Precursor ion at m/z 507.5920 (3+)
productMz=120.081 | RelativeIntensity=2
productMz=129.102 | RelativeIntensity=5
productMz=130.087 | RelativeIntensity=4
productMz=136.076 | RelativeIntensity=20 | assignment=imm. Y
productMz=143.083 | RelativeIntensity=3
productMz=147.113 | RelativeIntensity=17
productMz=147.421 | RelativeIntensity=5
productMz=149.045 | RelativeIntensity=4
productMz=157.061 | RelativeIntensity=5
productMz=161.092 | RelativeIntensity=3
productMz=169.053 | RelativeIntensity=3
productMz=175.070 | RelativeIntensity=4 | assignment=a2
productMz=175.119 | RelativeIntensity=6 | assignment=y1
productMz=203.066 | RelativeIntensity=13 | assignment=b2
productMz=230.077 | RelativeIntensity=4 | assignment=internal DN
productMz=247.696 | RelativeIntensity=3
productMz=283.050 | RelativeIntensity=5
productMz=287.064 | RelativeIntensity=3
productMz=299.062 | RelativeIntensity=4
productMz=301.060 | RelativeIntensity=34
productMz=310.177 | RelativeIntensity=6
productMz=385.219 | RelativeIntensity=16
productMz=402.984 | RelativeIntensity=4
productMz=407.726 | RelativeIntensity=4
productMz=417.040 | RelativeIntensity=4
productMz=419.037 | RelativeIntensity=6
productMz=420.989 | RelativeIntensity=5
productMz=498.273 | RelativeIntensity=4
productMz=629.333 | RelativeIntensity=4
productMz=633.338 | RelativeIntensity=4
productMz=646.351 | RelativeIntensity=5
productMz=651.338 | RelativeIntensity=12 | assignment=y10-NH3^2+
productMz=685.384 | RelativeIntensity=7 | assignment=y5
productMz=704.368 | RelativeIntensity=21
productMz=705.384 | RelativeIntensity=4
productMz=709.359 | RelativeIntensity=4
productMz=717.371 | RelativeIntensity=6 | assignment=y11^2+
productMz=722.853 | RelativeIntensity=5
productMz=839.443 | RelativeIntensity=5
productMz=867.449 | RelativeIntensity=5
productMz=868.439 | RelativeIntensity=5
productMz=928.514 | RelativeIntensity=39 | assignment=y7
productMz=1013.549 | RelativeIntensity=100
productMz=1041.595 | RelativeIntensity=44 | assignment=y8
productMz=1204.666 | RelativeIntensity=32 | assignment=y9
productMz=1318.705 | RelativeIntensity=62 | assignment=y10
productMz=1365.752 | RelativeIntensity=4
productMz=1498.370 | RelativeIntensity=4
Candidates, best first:
1) SDNYISRPIHYR [99%]
PTMs: none | Monoisotopic mass: 1519.7532 Da | Precursor error: +0.7 ppm | Cleavages seen: 7 of 11 | Neutral mass: 1519.754 Da

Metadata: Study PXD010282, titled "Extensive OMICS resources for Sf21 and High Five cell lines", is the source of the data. Species listed for the study: Spodoptera frugiperda and Trichoplusia ni. Recorded for this sample: strain: High Five; material: cells; extract: tryptic peptides, high pH reversed-phase prefractionated; method: MaxQuant Andromeda peak list, HCD FTMS. Proteins were digested with trypsin. Processing: isotope clusters collapsed and converted to charge 1; other peaks left as measured.